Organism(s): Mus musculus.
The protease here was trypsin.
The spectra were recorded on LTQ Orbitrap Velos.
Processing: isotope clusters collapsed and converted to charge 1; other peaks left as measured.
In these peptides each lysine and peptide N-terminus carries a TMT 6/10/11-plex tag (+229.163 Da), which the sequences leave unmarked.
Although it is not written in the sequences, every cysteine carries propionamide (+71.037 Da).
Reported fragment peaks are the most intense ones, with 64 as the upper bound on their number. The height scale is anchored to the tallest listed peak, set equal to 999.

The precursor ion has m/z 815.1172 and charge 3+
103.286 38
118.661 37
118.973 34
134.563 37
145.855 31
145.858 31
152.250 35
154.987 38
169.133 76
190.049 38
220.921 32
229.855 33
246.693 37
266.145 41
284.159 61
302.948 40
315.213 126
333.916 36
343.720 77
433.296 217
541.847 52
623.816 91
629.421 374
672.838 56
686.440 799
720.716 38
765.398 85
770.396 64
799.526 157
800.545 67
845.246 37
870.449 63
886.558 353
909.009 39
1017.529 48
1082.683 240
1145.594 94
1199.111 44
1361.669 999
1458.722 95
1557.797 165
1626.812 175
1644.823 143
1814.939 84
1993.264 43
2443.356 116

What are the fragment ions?
284.159 PVS internal
315.213 y(4)(2+)
343.720 y(5)(2+)
433.296 y(2)
541.847 y(9)(2+)
623.816 b(9)(2+)
629.421 y(4)
672.838 b(10)-NH3(2+)
686.440 y(5)
770.396 b(12)-H2O(2+)
799.526 y(6)
870.449 b(14)-H2O(2+)
886.558 y(7)
1017.529 b(7)
1082.683 y(9)
1145.594 b(8)
1361.669 b(10)
1458.722 b(11)
1557.797 b(12)
1626.812 b(13)-H2O
1644.823 b(13)
1814.939 b(15)

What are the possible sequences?
RMSDAQVQTDPVSIGPVGK
Assignment confidence: secure

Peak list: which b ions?
b7, b8, b9, b10, b11, b12, b13 and b15.